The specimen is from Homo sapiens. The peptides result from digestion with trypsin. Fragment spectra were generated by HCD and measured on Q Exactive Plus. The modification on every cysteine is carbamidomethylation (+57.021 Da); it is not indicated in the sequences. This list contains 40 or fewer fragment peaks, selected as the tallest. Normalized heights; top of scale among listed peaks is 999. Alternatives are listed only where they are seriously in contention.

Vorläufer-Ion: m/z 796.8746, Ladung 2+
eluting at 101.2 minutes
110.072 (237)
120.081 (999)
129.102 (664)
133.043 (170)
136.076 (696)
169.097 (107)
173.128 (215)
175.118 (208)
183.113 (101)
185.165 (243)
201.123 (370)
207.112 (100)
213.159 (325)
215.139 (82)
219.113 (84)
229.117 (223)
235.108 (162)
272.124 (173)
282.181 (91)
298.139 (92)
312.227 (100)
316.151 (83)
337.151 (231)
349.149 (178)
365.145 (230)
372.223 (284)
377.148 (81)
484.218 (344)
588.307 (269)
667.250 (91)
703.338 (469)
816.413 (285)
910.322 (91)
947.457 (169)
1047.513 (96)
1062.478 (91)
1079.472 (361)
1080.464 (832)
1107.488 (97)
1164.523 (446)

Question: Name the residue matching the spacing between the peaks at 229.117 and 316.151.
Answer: Gap 87.034: serine (S), residue mass 87.032.

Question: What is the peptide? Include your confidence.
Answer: EVSLGCMLN(deam)GQEVR
ID confidence: confident, 99%
Other contenders: nothing close

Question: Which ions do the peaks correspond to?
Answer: imm C(cam) at 133.04, y1+ at 175.12, a2+ at 201.12, b2+ at 229.12, b3-H2O+ at 298.14, b3+ at 316.15, y5+ at 588.31, y6+ at 703.34, y7+ at 816.41, y8+ at 947.46, y9+ at 1107.49, y10+ at 1164.52

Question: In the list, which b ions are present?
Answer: b2 and b3.

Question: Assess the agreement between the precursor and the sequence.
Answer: The m/z calculates to 796.8740, so the error is +0.8 ppm.

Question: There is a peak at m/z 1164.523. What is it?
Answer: That peak, m/z 1164.523, is y10+: the last 10 residues (GCMLNGQEVR), charge 1+.